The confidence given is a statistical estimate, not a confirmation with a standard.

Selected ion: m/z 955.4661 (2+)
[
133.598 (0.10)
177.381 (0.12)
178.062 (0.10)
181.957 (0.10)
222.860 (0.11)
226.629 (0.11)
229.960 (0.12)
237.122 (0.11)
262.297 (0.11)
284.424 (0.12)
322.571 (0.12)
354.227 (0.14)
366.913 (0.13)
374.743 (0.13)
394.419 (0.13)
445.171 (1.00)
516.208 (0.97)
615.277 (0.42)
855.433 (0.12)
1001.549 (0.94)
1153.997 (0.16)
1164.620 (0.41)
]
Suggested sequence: (-17.03)-QFEGAVMYPDEVTSLLK
P(correct): 0.90
Molecular formula: C87H132N18O28S; Precursor mass error: -0.1 ppm; Matched intensity: 65%; Bonds covered: 5 of 16; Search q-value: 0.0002; From protein: Complex I-49kD (LOC113502730, A0A7E5WJ80); Residues: 49-65; Organism: Trichoplusia ni; Neutral mass: 1908.918 Da
Fragment ions:
445.171 b4
516.208 b5
615.277 b6
1001.549 y9
1164.620 y10

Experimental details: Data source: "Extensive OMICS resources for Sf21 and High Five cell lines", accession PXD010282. Organisms in this study: Spodoptera frugiperda and Trichoplusia ni. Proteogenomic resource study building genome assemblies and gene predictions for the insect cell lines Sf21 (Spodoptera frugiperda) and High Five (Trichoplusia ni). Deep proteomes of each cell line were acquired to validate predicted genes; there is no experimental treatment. Experimental condition: strain: High Five; material: cells; extract: tryptic peptides, high pH reversed-phase prefractionated; method: MaxQuant Andromeda peak list, HCD FTMS. Digested with trypsin. Fragments with a clear isotope pattern were recalculated as singly charged ions.